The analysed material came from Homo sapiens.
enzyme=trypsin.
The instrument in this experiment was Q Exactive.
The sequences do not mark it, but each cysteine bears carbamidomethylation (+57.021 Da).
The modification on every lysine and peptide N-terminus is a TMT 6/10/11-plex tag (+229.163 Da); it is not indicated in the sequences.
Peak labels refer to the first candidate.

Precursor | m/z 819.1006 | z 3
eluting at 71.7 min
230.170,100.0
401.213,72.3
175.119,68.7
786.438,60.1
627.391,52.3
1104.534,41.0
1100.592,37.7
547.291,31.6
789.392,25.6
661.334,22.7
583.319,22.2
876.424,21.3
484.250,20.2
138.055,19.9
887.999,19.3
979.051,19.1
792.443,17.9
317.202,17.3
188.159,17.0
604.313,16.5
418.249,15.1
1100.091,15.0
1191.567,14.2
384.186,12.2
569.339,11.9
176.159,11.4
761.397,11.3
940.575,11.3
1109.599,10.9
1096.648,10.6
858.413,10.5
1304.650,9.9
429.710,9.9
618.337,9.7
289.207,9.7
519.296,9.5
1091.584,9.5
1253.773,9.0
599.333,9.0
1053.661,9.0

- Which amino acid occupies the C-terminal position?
  R (arginine).

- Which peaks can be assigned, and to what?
  175.119 y1
401.213 y3
317.202 b1
418.249 b2
547.291 b3
604.313 b4
661.334 b5
789.392 b6
876.424 b7
1104.534 b9
1191.567 b10
1304.650 b11
887.999 b13++
384.186 y3-NH3
484.250 y4-H3PO4
583.319 y5-H3PO4
940.575 y6-H3PO4
1053.661 y7-H3PO4
1253.773 y9-H3PO4
627.391 y9-H3PO4++
858.413 b7-H2O
979.051 b15-H3PO4++
289.207 a1
519.296 a3
761.397 a6
786.438 parent-H3PO4+++
230.170 whole tag

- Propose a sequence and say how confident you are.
  STEGGQSLDSLIKVT[Phospho]PER (99%)